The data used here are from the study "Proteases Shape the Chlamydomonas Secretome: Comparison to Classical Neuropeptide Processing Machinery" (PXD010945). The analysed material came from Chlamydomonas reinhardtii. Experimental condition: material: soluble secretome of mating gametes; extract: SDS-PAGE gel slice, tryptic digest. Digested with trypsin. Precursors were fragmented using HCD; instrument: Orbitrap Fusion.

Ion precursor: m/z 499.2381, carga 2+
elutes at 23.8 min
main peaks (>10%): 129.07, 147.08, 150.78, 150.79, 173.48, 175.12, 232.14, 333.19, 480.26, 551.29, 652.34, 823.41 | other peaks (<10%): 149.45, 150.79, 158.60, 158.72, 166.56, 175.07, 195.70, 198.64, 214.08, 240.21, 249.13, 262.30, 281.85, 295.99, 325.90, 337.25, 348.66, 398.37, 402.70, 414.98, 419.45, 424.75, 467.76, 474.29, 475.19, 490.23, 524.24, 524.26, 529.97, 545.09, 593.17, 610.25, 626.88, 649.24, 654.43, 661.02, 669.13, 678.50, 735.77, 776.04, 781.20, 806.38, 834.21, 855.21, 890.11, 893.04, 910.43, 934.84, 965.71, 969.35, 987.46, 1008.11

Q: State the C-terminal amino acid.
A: Arginine, symbol R.

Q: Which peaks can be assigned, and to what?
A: 175.12 -> y1, 232.14 -> y2, 333.19 -> y3, 480.26 -> y4, 551.29 -> y5, 652.34 -> y6, 823.41 -> y8, 910.43 -> y9, 175.07 -> b2, 806.38 -> y8-NH3, 214.08 -> b3-H2O, 147.08 -> a2, 490.23 -> prec-H2O++

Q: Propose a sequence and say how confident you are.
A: SSGNTAFTGR, almost certain

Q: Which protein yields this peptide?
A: DNA/pantothenate metabolism flavoprotein C-terminal domain-containing protein (CHLRE_01g048050v5, A0A2K3E7V2), residues 45 to 54.